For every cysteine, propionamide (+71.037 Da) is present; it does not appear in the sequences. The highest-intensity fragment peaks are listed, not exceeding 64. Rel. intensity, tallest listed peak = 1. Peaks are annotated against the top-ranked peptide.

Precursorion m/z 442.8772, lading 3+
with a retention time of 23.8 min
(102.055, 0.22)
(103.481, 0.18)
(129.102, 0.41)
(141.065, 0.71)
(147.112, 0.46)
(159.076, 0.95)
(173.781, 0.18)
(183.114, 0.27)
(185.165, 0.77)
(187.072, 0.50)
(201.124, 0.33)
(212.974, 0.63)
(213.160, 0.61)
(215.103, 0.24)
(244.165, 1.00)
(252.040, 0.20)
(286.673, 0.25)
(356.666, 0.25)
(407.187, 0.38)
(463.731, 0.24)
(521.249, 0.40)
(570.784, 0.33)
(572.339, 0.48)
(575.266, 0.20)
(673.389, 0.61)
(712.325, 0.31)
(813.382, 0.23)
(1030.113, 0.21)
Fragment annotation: 147.112 (y1 +K) | 244.165 (y2 +P) | 575.266 (y5 +DSE) | 712.325 (y6 +H) | 356.666 (y6^2) | 813.382 (y7 +T) | 407.187 (y7^2) | 463.731 (y8^2 +L) | 521.249 (y9^2 +D) | 570.784 (y10^2 +V) | 187.072 (b2 +GE) | 129.102 (y1-H2O) | 159.076 (a2) | 215.103 (int VD) | 102.055 (imm. E)
Candidate: GEVDLTHDSEPK
Probability correct: 0.99
Not ruled out: none in contention
Share of listed intensity explained: 53%
Cleavages seen: 8 of 11
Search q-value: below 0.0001
Protein: Nucleotide triphosphate diphosphatase NUDT15 (NUDT15, A0AAA9T5E4)
Neutral mass: 1325.610 Da
Stretches of unproven order: G1-E2, D8-E10

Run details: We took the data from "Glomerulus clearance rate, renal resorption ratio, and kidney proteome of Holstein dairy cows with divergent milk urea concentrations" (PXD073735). The sample material stems from Bos taurus. Recorded for this sample: strain: German Holstein; material: kidney cortex and medulla; medium: total mixed ration, 15% crude protein. Proteins were proteolysed with trypsin. For these measurements the instrument was Q Exactive HF.